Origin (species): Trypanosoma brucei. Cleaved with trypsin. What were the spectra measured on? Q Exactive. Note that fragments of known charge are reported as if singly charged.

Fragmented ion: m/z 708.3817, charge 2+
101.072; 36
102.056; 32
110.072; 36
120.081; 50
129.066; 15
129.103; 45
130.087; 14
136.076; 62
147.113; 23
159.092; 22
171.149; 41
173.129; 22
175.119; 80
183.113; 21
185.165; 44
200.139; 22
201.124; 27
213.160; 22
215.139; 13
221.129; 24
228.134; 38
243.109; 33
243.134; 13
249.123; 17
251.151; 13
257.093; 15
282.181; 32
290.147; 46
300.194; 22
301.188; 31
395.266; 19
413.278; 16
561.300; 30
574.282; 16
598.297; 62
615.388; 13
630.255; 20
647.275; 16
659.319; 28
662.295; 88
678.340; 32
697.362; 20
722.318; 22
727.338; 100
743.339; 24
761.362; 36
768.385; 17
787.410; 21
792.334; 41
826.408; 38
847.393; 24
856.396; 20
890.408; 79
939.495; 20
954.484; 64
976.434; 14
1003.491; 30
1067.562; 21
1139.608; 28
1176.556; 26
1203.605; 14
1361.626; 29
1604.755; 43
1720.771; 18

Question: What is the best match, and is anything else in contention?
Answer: IVSLIEVPGEM(+15.99)GR (confidence 98%)

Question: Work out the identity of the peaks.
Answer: 102.056: imm E | 175.119: y1 | 185.165: a2 | 213.160: b2 | 282.181: b3-H2O | 300.194: b3 | 395.266: b4-H2O | 413.278: b4 | 598.297: y6-CH4SO | 662.295: y6 | 697.362: y7-CH4SO | 761.362: y7 | 826.408: y8-CH4SO | 890.408: y8 | 939.495: y9-CH4SO | 1003.491: y9 | 1139.608: y11-CH4SO | 1203.605: y11

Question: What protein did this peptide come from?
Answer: leucine--tRNA ligase (Tb11.02.1210, Q386D9), residues 428 to 440.

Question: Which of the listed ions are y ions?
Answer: y1, y6, y7, y8, y9 and y11.

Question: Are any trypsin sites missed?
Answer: No missed sites.